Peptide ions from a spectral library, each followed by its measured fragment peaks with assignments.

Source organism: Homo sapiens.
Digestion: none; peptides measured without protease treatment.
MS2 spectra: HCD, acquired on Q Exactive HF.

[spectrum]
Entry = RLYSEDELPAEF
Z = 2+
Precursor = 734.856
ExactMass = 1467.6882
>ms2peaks
(102.056 11) immonium E | (110.072 3) | (111.829 4) | (116.071 2) | (120.081 21) immonium F | (129.103 11)
(136.076 5) immonium Y | (141.103 22) int(PA-CO) | (166.087 25) y1 | (169.098 56) int(PA) | (187.108 2) | (200.140 3)
(201.088 10) int(AE) | (201.124 2) | (211.145 2) int(LP) | (213.632 5) | (217.083 3) int(SE) | (217.134 2)
(219.114 2) | (228.135 3) | (231.114 10) | (245.078 2) int(ED) | (245.129 7) | (259.109 2)
(270.146 11) | (270.193 2) b2 | (277.119 55) y2-H2O | (282.182 2) int(LPA) | (295.130 11) y2 | (298.141 73) int(PAE)
(316.151 5) | (331.141 2) | (344.198 2) | (348.156 2) y3-H2O | (366.167 4) y3 | (387.189 2)
(391.199 3) | (402.179 2) | (411.225 2) int(ELPA) | (417.179 2) | (433.257 2) b3 | (435.189 2)
(438.200 2) b7-H2O^2 | (445.210 6) y4-H2O | (447.205 3) b7^2 | (463.220 48) y4 | (503.747 2) b8^2 | (552.275 3) b9^2
(571.327 2) | (576.305 2) y5 | (649.334 4) b5 | (764.360 22) b6 | (865.407 7) a7 | (875.398 2) b7-H2O
(876.379 2) b7-NH3 | (893.403 74) b7 | (978.492 32) a8 | (988.478 3) b8-H2O | (989.474 3) b8-H2O+i | (1006.487 100) b8
(1146.584 11) a10 | (1174.577 17) b10 | (1275.626 3) a11 | (1303.622 8) b11
ID confidence: 0.99